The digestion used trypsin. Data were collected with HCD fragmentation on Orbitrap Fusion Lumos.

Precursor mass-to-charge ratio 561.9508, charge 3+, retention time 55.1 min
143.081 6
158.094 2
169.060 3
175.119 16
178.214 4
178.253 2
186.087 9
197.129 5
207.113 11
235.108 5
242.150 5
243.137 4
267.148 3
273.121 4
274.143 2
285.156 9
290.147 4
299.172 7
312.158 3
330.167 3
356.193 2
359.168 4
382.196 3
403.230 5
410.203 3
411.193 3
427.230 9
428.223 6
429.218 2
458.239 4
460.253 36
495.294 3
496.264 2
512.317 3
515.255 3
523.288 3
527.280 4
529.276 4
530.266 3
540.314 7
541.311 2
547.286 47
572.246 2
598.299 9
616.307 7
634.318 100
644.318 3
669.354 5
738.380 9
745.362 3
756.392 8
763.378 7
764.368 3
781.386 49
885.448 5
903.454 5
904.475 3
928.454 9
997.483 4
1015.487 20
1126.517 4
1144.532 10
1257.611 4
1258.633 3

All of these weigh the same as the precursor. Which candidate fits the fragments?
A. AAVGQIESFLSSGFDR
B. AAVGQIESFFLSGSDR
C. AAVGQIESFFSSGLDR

AAVGQIESFFSSGLDR, option C.

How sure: 99%
Peak assignments:
mz,ion
175.119,y(1)
290.147,y(2)
403.230,y(3)
460.253,y(4)
547.286,y(5)
274.143,y(5)++
634.318,y(6)
781.386,y(7)
928.454,y(8)
1015.487,y(9)
1144.532,y(10)
1257.611,y(11)
143.081,b(2)
242.150,b(3)
299.172,b(4)
427.230,b(5)
540.314,b(6)
669.354,b(7)
756.392,b(8)
903.454,b(9)
158.094,y(1)-NH3
273.121,y(2)-NH3
529.276,y(5)-H2O
530.266,y(5)-NH3
616.307,y(6)-H2O
763.378,y(7)-H2O
764.368,y(7)-NH3
382.196,y(7)-H2O++
997.483,y(9)-H2O
1126.517,y(10)-H2O
410.203,b(5)-NH3
523.288,b(6)-NH3
738.380,b(8)-H2O
885.448,b(9)-H2O
512.317,a(6)
186.087,GQ internal
207.113,SF-CO internal
235.108,SF internal
243.137,IE internal
285.156,VGQ internal
312.158,IES-H2O internal
330.167,IES internal
356.193,AVGQ internal